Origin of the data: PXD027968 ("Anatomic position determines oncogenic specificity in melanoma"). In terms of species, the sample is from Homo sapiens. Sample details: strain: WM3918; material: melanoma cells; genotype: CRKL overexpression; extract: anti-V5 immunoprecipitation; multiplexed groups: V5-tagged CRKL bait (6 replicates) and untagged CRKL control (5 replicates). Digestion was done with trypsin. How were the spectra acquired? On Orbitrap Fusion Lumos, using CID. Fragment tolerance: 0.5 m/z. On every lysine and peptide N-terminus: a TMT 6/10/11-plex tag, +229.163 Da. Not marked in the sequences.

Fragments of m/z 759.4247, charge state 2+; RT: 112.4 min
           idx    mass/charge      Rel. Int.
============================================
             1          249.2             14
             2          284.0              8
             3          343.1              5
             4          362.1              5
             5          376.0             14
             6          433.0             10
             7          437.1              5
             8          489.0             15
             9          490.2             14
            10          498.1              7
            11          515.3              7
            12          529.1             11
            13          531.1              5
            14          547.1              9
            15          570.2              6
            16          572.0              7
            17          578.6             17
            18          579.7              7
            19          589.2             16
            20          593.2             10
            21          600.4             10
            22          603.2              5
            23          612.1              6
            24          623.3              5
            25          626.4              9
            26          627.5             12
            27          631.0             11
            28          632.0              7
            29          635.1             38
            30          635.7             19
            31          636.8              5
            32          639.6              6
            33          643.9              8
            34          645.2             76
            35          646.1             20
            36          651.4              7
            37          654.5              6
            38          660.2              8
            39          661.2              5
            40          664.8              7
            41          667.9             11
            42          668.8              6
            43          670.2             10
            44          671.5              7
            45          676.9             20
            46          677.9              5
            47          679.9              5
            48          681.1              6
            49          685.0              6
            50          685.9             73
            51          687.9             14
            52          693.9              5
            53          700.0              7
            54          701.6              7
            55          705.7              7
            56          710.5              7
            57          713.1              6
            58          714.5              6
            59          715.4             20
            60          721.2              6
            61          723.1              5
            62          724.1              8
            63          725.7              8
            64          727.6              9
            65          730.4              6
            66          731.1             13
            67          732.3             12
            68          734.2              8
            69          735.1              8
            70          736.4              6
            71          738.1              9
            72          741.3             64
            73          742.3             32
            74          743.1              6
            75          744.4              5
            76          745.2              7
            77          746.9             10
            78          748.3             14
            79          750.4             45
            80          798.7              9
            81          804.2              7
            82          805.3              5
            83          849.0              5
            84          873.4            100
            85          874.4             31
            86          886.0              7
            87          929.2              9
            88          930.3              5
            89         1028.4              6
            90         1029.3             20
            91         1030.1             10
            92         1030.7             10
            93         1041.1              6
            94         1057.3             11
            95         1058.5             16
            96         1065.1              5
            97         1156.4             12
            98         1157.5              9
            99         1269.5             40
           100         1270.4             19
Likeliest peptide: LFVGNLPADITE 99%
Chemical formula: C67[13C]4H113N14[15N]O21
Error: +0.6 ppm
Explained intensity: 30%
Cleavages seen: 6 of 11
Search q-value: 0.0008
Protein's organism: Homo sapiens
Residues the ladder does not order: G4-L6, P7-D9, T11-E12
What each peak is:
249.2	y2
343.1	b1
362.1	y3
589.2	b3
645.2	y6
750.4	p-H2O++
873.4	b6
874.4	b6 M+1
929.2	y9
930.3	y9 M+1
1028.4	y10
1156.4	b9
1157.5	b9 M+1
1269.5	b10
1270.4	b10 M+1